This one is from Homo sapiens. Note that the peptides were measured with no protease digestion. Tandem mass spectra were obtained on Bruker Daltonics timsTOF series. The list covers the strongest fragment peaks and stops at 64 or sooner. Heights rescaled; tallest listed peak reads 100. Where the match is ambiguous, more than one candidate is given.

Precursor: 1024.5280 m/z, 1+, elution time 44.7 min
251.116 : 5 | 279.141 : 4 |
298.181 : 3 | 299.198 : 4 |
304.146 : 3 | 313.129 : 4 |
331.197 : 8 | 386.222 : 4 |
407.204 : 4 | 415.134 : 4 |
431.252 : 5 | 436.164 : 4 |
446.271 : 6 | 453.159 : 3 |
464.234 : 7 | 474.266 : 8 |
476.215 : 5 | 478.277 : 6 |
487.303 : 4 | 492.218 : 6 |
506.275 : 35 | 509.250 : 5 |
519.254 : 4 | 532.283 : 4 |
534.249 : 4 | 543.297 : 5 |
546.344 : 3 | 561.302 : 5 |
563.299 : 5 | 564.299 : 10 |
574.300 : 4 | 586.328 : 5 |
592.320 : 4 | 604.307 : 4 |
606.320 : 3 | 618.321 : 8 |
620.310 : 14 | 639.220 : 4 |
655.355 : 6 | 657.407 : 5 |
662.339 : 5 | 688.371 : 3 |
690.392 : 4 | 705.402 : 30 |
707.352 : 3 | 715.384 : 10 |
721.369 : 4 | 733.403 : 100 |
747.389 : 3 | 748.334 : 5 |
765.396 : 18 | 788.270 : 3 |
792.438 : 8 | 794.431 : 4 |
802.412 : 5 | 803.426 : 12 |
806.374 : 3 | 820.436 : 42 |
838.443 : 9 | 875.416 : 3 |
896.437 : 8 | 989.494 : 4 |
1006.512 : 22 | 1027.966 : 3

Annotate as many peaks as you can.
519.254 -> y5 | 618.321 -> y6 | 765.396 -> y7 | 896.437 -> y8 | 407.204 -> b3 | 506.275 -> b4 | 563.299 -> b5 | 620.310 -> b6 | 733.403 -> b7 | 820.436 -> b8 | 747.389 -> y7-H2O | 715.384 -> b7-H2O | 802.412 -> b8-H2O | 478.277 -> a4 | 592.320 -> a6 | 705.402 -> a7 | 792.438 -> a8 | 1006.512 -> p-H2O

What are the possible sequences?
KMFVGGLSW - firm

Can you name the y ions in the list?
y5, y6, y7 and y8.

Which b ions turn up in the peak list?
b3, b4, b5, b6, b7 and b8.